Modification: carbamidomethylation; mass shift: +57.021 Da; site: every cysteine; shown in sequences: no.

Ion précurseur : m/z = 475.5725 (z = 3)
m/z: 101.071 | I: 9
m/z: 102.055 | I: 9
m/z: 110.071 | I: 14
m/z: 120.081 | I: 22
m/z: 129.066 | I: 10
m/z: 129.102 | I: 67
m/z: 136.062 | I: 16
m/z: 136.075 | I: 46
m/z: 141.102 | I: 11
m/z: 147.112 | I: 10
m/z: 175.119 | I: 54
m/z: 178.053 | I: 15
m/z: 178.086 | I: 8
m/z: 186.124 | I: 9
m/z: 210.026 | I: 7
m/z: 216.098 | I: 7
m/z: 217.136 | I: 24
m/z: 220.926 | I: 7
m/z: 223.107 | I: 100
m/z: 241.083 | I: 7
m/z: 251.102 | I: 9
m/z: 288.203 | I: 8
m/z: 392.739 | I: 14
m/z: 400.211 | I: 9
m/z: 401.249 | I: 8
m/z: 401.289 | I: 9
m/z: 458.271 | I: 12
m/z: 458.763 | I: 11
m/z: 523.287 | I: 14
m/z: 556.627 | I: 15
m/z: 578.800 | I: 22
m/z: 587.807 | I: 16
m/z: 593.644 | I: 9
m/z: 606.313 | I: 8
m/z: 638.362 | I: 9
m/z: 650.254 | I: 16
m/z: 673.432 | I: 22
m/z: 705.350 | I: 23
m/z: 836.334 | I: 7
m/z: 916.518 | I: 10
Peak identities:
- 175.12: y1
- 288.20: y2
- 401.29: y3
- 673.43: y6
- 401.25: y7(2+)
- 916.52: y8
- 458.76: y8(2+)
- 523.29: y9(2+)
- 587.81: y10(2+)
- 251.10: b2
- 392.74: y7-17(2+)
- 578.80: y10-18(2+)
- 223.11: a2
- 101.07: imm(Q)
- 102.06: imm(E)
- 136.08: imm(Y)
Match: SYEEDQGSKLIR
ID confidence: 99%
Close rivals: -
Elemental formula: C60H97N17O23; Theoretical neutral mass: 1423.6943 Da; Precursor error: +0.9 ppm; Matched intensity: 51%; Backbone bonds with an ion: 8 of 11; Protein match: HIG1 domain family member 1A, mitochondrial (HIGD1A, Q9Y241); Protein positions: 11-22; Species: Homo sapiens; Precursor neutral mass: 1423.696 Da

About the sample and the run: The study's record names Homo sapiens and Mus musculus. The digestion used trypsin. Spectra were acquired on Q Exactive.